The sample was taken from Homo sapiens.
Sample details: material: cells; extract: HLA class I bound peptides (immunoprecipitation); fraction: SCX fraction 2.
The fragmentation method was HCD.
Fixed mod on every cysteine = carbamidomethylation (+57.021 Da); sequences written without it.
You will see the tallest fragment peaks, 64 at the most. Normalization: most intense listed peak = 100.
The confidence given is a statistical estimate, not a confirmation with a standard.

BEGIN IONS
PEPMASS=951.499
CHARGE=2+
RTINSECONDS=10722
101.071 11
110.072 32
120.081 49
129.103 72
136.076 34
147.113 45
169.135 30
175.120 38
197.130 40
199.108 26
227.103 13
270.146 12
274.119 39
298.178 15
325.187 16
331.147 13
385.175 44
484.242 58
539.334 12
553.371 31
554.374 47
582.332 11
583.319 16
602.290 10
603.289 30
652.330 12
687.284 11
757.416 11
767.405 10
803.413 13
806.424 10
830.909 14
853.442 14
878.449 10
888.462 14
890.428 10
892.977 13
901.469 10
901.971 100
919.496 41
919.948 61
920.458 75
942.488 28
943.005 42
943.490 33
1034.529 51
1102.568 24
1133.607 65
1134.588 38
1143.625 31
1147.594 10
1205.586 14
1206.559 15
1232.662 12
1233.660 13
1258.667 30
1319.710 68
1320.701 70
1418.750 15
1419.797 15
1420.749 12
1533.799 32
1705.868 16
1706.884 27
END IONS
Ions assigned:
  147.113 y1
  806.424 y6
  919.496 y7
  1034.529 y8
  1133.607 y9
  1232.662 y10
  1319.710 y11
  1418.750 y12
  1533.799 y13
  767.405 y13 2+
  1705.868 y15
  853.442 y15 2+
  901.971 y16 2+
  197.130 b2
  298.178 b3
  484.242 b5
  583.319 b6
  878.449 b16 2+
  129.103 y1-H2O
  892.977 y16-H2O 2+
  652.330 b7-H2O
  169.135 a2
  942.488 precursor-H2O 2+
  943.005 precursor-NH3 2+
  199.108 internal-PT
  270.146 internal-PTA
  385.175 internal-PTAN(deam)
  1233.660 y10 M+1
  1706.884 y15 M+1
Best hit: VPTAN(deam)VSVVDLTCRLEK
Certainty: 99%
Chemical formula: C81H140N22O28S | Share of listed intensity explained: 51% | Bonds covered: 12 of 16 | Protein match: Glyceraldehyde-3-phosphate dehydrogenase (GAPDH, P04406) | Residues: 235-251 | Observed mass: 1900.983 Da